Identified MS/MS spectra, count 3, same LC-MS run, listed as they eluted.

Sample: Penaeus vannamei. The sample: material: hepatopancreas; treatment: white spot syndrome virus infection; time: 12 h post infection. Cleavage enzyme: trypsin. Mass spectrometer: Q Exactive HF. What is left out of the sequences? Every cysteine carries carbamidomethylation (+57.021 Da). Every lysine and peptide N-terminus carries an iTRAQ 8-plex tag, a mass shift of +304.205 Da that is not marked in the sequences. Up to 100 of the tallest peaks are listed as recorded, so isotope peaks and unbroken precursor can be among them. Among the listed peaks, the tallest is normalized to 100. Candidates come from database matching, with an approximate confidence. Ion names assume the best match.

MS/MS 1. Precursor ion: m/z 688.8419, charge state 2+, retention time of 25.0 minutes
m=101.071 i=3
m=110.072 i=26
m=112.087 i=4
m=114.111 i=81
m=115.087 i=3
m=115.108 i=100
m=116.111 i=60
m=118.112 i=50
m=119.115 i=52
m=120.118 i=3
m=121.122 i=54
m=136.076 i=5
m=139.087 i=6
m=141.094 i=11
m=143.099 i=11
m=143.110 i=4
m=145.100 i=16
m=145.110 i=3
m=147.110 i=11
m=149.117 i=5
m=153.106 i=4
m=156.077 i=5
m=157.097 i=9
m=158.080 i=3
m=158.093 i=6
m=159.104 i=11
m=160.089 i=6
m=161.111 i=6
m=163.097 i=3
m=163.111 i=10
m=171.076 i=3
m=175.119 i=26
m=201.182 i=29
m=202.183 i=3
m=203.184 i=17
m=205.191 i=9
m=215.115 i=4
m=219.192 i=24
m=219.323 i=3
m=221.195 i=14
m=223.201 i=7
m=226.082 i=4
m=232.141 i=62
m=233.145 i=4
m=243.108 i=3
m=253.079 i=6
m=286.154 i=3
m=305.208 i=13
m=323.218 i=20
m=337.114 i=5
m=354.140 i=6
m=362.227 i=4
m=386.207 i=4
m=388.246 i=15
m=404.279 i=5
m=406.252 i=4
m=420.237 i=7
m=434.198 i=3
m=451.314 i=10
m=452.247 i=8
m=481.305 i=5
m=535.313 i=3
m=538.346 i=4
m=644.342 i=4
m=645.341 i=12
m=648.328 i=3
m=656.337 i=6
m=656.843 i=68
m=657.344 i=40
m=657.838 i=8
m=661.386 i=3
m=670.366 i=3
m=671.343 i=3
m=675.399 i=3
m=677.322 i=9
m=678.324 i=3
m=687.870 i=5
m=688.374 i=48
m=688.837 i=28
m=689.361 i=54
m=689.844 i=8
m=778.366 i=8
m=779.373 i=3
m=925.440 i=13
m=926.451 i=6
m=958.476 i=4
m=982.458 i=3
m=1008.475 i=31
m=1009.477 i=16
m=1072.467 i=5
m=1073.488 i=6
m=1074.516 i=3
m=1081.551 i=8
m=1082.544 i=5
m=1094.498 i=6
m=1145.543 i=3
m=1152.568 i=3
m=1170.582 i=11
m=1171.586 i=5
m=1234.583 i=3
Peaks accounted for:
175.119  y1 +R
232.141  y2 +G
434.198  y4 +SD
677.322  y7 +GSV
778.366  y8 +T
925.440  y9 +F
452.247  b1 +M[+15.9949]
1145.543  b8
158.093  y1-NH3
215.115  y2-NH3
1081.551  b8-CH4SO
656.843  p-CH4SO 2+
112.087  imm. R-NH3
114.111  tag reporter
115.108  tag reporter
116.111  tag reporter
118.112  tag reporter
119.115  tag reporter
120.118  tag reporter
121.122  tag reporter
233.145  y2 iso1
657.344  p-CH4SO 2+ iso1
678.324  y7 iso1
779.373  y8 iso1
926.451  y9 iso1
Peptide: M[+15.9949]FTGSVSDGR (confident)
Elemental formula: C50[13C]7H93N16[15N]O20S
Theoretical neutral mass: 1375.6709 Da
Precursor error: -1.2 ppm

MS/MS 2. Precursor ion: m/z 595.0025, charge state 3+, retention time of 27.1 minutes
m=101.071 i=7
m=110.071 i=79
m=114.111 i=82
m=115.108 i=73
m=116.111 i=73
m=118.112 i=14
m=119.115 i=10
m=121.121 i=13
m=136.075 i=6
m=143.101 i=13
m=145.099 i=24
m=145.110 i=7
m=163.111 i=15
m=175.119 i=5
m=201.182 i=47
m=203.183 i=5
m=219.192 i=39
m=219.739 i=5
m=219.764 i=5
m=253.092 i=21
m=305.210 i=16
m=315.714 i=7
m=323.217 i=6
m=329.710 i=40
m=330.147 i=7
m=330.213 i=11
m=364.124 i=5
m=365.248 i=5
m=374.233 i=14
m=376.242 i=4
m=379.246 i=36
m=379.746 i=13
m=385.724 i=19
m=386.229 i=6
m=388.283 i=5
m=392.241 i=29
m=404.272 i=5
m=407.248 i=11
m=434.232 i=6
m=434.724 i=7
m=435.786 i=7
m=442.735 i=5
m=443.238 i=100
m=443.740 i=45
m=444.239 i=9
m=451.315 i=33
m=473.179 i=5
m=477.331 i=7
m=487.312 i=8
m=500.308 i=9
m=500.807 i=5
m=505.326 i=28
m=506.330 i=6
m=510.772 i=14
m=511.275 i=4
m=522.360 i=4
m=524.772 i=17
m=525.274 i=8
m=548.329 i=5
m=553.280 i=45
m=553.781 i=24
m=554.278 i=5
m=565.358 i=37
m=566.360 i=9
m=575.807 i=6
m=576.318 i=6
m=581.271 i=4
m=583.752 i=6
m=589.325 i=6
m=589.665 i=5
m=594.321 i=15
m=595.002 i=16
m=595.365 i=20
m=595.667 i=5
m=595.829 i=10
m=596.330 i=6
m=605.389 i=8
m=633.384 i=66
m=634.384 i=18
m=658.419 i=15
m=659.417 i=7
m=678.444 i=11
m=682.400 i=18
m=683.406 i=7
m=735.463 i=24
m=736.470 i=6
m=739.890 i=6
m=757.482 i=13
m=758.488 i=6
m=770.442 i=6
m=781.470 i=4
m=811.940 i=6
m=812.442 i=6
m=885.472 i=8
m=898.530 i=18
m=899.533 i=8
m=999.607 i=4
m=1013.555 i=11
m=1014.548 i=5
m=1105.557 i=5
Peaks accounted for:
451.315  y1 +K
565.358  y2 +N
678.444  y3 +I
735.463  y4 +G
898.530  y5 +Y
1013.555  y6 +D
575.807  y7 2+ +H
392.241  b1 +S
505.326  b2 +I
633.384  b3 +Q
770.442  b4 +H
385.724  b4 2+
885.472  b5 +D
443.238  b5 2+
524.772  b6 2+ +Y
1105.557  b7 +G
553.280  b7 2+
548.329  y2-NH3
487.312  b2-H2O
434.232  b5-H2O 2+
434.724  b5-NH3 2+
477.331  a2
605.389  a3
589.325  p-NH3 3+
595.002  p 3+
253.092  internal HD
473.179  internal HDYG
101.071  imm. Q
110.071  imm. H
136.075  imm. Y
305.210  whole tag
114.111  tag reporter
115.108  tag reporter
116.111  tag reporter
118.112  tag reporter
119.115  tag reporter
121.121  tag reporter
386.229  b4 2+ iso1
443.740  b5 2+ iso1
444.239  b5 2+ iso2
506.330  b2 iso1
525.274  b6 2+ iso1
553.781  b7 2+ iso1
554.278  b7 2+ iso2
566.360  y2 iso1
589.665  p-NH3 3+ iso1
634.384  b3 iso1
736.470  y4 iso1
899.533  y5 iso1
Peptide: SIQHDYGINK (confident)
Elemental formula: C65[13C]14H127N21[15N]2O23
Theoretical neutral mass: 1781.9886 Da
Precursor error: -1.6 ppm

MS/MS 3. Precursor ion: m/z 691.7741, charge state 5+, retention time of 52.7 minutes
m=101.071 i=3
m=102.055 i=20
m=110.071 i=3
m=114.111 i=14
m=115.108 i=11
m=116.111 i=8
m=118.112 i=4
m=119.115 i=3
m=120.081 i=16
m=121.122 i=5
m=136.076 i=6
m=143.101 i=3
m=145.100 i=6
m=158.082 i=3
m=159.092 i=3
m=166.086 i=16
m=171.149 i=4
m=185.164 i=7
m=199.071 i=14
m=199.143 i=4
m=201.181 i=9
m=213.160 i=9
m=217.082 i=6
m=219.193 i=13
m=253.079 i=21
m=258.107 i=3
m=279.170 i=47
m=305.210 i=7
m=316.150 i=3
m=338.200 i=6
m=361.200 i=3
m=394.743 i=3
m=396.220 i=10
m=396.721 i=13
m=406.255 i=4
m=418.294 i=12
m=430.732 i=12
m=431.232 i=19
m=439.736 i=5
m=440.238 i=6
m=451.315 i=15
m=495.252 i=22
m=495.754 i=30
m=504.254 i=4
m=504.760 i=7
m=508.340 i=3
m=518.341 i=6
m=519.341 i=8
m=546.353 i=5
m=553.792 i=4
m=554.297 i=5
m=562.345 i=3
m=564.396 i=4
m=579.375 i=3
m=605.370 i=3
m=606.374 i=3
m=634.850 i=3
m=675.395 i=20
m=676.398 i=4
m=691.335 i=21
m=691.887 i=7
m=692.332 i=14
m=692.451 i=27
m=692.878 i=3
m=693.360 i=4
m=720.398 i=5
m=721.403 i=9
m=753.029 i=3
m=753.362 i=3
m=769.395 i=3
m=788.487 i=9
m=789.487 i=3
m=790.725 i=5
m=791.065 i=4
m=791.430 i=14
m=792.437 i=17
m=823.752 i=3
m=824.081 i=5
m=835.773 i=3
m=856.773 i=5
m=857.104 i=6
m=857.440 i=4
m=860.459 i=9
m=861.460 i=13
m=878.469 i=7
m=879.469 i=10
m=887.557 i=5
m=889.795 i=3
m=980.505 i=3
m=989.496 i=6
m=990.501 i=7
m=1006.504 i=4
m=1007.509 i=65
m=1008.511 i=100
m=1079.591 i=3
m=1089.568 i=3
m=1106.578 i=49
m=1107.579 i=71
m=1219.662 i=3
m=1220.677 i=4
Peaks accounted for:
451.315  y1 +K
579.375  y2 +Q
753.029  y14 3+
790.725  y15 3+ +L
823.752  y16 3+ +V
856.773  y17 3+ +V
889.795  y18 3+ +V
418.294  b1 +I
546.353  b2 +Q
675.395  b3 +E
788.487  b4 +L
887.557  b5 +V
562.345  y2-NH3
792.437  y4-NH3
396.721  y4-NH3 2+
1106.578  y7-H2O
553.792  y7-H2O 2+
101.071  imm. Q
102.055  imm. E
110.071  imm. H
305.210  whole tag
114.111  tag reporter
115.108  tag reporter
116.111  tag reporter
118.112  tag reporter
119.115  tag reporter
121.122  tag reporter
554.297  y7-H2O 2+ iso1
676.398  b3 iso1
753.362  y14 3+ iso1
789.487  b4 iso1
791.065  y15 3+ iso1
824.081  y16 3+ iso1
857.104  y17 3+ iso1
857.440  y17 3+ iso2
Peptide: IQELVVVLGEHDM[+15.9949]DKEEGTEQK (confident)
Elemental formula: C128[13C]21H248N37[15N]3O50S
Theoretical neutral mass: 3453.8429 Da
Precursor error: -2.5 ppm